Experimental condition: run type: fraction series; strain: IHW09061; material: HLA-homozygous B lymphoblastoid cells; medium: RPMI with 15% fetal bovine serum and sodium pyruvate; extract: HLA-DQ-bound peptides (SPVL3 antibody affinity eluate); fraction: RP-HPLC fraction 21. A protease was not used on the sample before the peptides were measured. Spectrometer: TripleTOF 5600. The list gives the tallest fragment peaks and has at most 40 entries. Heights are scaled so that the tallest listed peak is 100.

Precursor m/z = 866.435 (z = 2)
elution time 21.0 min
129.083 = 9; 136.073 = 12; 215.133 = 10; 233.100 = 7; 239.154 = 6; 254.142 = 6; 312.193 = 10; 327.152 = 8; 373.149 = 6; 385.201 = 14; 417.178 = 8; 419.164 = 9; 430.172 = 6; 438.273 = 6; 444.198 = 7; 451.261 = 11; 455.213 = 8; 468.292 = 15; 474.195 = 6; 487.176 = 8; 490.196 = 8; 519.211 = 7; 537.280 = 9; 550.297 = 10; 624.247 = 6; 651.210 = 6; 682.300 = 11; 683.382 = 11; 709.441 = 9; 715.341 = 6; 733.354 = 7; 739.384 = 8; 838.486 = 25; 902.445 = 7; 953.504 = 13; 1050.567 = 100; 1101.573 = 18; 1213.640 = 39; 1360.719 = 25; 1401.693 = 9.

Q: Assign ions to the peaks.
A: 1050.567 y9 | 1213.640 y10 | 838.486 y7 | 1360.719 y11 | 468.292 y4 | 953.504 y8 | 136.073 Y immonium | 451.261 y4-NH3 | 682.300 b7 | 312.193 y3 | 215.133 y2 | 709.441 y6 | 739.384 int. PDEIQR | 455.213 int. PDEI | 519.211 b6

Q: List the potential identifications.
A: GADGAFYPDEIQRPPV
Match confidence: 0.99
Also possible: none found

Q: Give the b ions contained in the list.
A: b6 and b7.